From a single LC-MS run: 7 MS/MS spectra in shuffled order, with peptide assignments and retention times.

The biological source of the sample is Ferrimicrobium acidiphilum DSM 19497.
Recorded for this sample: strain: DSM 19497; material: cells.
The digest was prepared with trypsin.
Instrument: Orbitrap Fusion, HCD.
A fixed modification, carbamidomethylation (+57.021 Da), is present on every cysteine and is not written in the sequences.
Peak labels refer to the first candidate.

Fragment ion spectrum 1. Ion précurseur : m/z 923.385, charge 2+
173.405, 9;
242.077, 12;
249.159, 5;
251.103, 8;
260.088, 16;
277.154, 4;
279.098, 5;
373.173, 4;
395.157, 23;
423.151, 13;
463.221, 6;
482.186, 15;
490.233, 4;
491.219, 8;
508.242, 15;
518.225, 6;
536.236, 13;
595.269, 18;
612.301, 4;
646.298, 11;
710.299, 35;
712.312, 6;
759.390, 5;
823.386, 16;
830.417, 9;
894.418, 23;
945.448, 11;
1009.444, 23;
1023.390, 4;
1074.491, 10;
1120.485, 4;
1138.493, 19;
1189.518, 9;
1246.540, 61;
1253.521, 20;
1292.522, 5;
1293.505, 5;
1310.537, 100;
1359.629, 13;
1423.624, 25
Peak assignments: 482.19 -> y3, 595.27 -> y4, 710.30 -> y5, 823.39 -> y6, 894.42 -> y7, 1009.44 -> y8, 1138.49 -> y9, 1253.52 -> y10, 1310.54 -> y11, 1423.62 -> y12, 712.31 -> y12++, 260.09 -> b3, 423.15 -> b4, 536.24 -> b5, 1023.39 -> b10, 646.30 -> y5-CH4SO, 830.42 -> y7-CH4SO, 945.45 -> y8-CH4SO, 1074.49 -> y9-CH4SO, 1120.49 -> y9-H2O, 1189.52 -> y10-CH4SO, 1246.54 -> y11-CH4SO, 1292.52 -> y11-H2O, 1293.51 -> y11-NH3, 1359.63 -> y12-CH4SO, 242.08 -> b3-H2O, 518.23 -> b5-H2O, 395.16 -> a4, 508.24 -> a5, 249.16 -> internal YL-CO, 251.10 -> internal DY-CO, 277.15 -> internal YL, 279.10 -> internal DY
Candidates: {"GSDYLGDQ[Deamidated]DAIDIM[Oxidation]CR": "99%"}
RT (min): 32.4

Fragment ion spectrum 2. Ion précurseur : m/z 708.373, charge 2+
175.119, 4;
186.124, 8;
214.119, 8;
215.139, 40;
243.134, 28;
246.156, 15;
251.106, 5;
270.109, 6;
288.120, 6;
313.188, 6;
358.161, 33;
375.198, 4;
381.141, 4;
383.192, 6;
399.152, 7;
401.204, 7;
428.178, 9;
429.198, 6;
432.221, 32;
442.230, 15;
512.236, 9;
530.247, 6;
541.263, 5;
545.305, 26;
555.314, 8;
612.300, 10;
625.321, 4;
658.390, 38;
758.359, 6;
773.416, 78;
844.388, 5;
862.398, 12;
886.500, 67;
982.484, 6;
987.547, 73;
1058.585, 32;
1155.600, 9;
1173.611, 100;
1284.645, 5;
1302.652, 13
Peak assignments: 175.12 -> y1, 246.16 -> y2, 375.20 -> y3, 432.22 -> y4, 545.31 -> y5, 658.39 -> y6, 773.42 -> y7, 886.50 -> y8, 987.55 -> y9, 1058.59 -> y10, 1173.61 -> y11, 1302.65 -> y12, 243.13 -> b2, 358.16 -> b3, 429.20 -> b4, 530.25 -> b5, 758.36 -> b7, 1155.60 -> y11-H2O, 1284.65 -> y12-H2O, 512.24 -> b5-H2O, 625.32 -> b6-H2O, 215.14 -> a2, 401.20 -> a4, 270.11 -> internal N[Deamidated]AT-H2O, 288.12 -> internal N[Deamidated]AT
Candidates: {"LEN[Deamidated]ATLDLLGEAR": "99%"}
RT (min): 36.2

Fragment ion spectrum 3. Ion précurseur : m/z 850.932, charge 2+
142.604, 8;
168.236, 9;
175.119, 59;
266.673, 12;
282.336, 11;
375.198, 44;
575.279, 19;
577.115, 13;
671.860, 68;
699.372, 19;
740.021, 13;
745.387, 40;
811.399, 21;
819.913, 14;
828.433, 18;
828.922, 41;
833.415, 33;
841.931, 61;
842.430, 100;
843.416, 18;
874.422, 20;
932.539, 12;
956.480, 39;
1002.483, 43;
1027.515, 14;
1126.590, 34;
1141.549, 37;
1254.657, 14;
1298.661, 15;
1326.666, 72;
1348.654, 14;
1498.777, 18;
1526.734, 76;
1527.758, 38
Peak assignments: 175.12 -> y1, 375.20 -> y3, 575.28 -> y5, 745.39 -> y7, 874.42 -> y8, 1002.48 -> y9, 671.86 -> y12++, 699.37 -> b7, 956.48 -> b9, 1027.52 -> b10, 1126.59 -> b11, 1326.67 -> b13, 1526.73 -> b15, 1141.55 -> y10-NH3, 1254.66 -> y11-NH3, 1298.66 -> a13, 841.93 -> parent-H2O++, 842.43 -> parent-NH3++
Candidates: {"ATGEALRQEAVAEAQ[Deamidated]R": "98%"}
RT (min): 28.0

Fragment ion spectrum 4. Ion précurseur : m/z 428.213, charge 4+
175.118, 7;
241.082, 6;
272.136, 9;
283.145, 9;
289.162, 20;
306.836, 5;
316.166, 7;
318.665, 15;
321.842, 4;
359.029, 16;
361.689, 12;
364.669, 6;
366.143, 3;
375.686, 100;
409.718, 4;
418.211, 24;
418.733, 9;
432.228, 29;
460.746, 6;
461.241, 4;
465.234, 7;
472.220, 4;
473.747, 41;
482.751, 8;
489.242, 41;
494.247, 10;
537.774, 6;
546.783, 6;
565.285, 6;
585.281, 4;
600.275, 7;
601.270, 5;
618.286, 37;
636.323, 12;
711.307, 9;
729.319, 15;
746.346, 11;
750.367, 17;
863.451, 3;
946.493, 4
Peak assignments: 175.12 -> y1, 289.16 -> y2, 489.24 -> y4, 618.29 -> y5, 746.35 -> y6, 494.25 -> b4, 565.29 -> b5, 283.15 -> b5++, 636.32 -> b6, 318.67 -> b6++, 750.37 -> b7, 375.69 -> b7++, 863.45 -> b8, 432.23 -> b8++, 482.75 -> b9++, 546.78 -> b10++, 272.14 -> y2-NH3, 472.22 -> y4-NH3, 600.28 -> y5-H2O, 729.32 -> y6-NH3, 364.67 -> y6-H2O++, 946.49 -> b9-H2O, 473.75 -> b9-H2O++, 537.77 -> b10-H2O++
Candidates: {"AREHAANLTQQ[Deamidated]AENR": "99%"}
RT (min): 19.5

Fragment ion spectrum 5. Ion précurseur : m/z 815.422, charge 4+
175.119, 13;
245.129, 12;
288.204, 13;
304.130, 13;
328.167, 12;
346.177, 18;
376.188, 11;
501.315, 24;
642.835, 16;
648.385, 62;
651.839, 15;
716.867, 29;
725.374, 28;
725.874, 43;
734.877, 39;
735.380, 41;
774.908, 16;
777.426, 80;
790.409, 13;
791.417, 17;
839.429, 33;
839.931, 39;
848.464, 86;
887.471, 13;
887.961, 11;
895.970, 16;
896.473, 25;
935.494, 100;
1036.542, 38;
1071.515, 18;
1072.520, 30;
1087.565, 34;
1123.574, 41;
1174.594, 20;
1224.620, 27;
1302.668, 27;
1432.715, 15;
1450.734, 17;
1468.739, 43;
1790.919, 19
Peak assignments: 175.12 -> y1, 288.20 -> y2, 501.32 -> y4, 648.39 -> y5, 777.43 -> y6, 848.46 -> y7, 935.49 -> y8, 1036.54 -> y9, 1123.57 -> y10, 1224.62 -> y11, 1468.74 -> y13, 734.88 -> y13++, 791.42 -> y14++, 790.41 -> b8, 887.47 -> b9, 1302.67 -> b13, 651.84 -> b13++, 725.37 -> b14++, 774.91 -> b15++, 839.43 -> b16++, 1790.92 -> b17, 895.97 -> b17++, 1450.73 -> y13-H2O, 725.87 -> y13-H2O++, 896.47 -> y16-H2O++, 304.13 -> b3-H2O, 642.84 -> b13-H2O++, 1432.72 -> b14-NH3, 716.87 -> b14-NH3++, 245.13 -> internal PF, 328.17 -> internal PFT-H2O, 346.18 -> internal PFT, 376.19 -> internal FVE, 735.38 -> y13++ M+1, 839.93 -> b16++ M+1
Candidates: {"ASYSGPVKPSLSQFVELPFTSTSAEFNVLR": "99%"}
RT (min): 45.6

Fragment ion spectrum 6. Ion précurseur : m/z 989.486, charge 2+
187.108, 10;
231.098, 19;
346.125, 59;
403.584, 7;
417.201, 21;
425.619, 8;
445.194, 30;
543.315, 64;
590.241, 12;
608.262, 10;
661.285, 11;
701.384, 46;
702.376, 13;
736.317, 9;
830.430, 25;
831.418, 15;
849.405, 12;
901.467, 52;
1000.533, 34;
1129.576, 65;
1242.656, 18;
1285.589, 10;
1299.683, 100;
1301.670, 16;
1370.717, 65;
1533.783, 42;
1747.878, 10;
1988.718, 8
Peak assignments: 543.32 -> y5, 701.38 -> y7, 830.43 -> y8, 901.47 -> y9, 1000.53 -> y10, 1129.58 -> y11, 1242.66 -> y12, 1299.68 -> y13, 1370.72 -> y14, 1533.78 -> y15, 1747.88 -> y17, 231.10 -> b2, 346.13 -> b3, 445.19 -> b4, 608.26 -> b5, 736.32 -> b7, 849.41 -> b8, 590.24 -> b5-H2O, 661.29 -> b6-H2O, 417.20 -> a4
Candidates: {"TEDVYAGLEVAEGTPEVAK": "99%"}
RT (min): 34.5

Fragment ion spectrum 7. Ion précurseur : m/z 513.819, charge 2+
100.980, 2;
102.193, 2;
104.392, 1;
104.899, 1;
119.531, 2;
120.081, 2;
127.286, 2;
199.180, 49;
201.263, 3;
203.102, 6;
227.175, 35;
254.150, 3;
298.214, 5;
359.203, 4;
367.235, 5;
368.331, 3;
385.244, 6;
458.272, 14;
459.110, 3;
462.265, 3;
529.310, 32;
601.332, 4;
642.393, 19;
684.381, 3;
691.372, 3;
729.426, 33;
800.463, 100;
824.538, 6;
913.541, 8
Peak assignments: 203.10 -> y2, 359.20 -> y3, 458.27 -> y4, 529.31 -> y5, 642.39 -> y6, 729.43 -> y7, 800.46 -> y8, 913.54 -> y9, 227.18 -> b2, 298.21 -> b3, 385.24 -> b4, 824.54 -> b8, 367.24 -> b4-H2O, 199.18 -> a2
Candidates: {"LLASLAVRPS": "99%"}
RT (min): 32.0